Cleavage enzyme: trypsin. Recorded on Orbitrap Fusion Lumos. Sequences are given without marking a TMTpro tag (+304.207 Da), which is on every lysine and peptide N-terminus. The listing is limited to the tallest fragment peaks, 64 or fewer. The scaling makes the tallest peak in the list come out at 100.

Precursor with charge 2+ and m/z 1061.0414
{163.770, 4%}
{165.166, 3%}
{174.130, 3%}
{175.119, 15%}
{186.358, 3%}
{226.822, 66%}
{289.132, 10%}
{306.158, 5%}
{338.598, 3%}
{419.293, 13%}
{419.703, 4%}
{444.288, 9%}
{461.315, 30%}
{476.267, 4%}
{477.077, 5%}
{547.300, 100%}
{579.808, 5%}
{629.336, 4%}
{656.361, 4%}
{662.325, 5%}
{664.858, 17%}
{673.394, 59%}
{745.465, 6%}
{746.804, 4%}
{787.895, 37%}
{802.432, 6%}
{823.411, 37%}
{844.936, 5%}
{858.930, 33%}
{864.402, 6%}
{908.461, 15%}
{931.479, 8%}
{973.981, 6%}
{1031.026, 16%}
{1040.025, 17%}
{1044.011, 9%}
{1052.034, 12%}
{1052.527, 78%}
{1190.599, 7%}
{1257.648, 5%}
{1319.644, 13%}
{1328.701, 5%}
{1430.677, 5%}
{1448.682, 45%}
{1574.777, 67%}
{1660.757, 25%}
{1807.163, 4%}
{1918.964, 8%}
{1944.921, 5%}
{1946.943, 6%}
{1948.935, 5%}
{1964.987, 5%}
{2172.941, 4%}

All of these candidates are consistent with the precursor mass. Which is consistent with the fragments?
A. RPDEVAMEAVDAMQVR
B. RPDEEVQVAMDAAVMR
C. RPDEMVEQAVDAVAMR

B. Matches (b and y ions) = 9 for A, 24 for B and 17 for C.

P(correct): 99%
Peak assignments:
  175.12 y_1
  306.16 y_2
  476.27 y_4
  547.30 y_5
  662.33 y_6
  864.40 y_8
  1190.60 y_11
  1319.64 y_12
  1448.68 y_13
  1660.76 y_15
  461.32 b_1
  673.39 b_3
  802.43 b_4
  931.48 b_5
  629.34 b_8 2+
  1328.70 b_9
  664.86 b_9 2+
  1574.78 b_11
  787.90 b_11 2+
  823.41 b_12 2+
  858.93 b_13 2+
  908.46 b_14 2+
  1946.94 b_15
  973.98 b_15 2+
  289.13 y_2-NH3
  1430.68 y_13-H2O
  656.36 b_3-NH3
  1918.96 a_15
  1052.03 parent-H2O 2+
  1052.53 parent-NH3 2+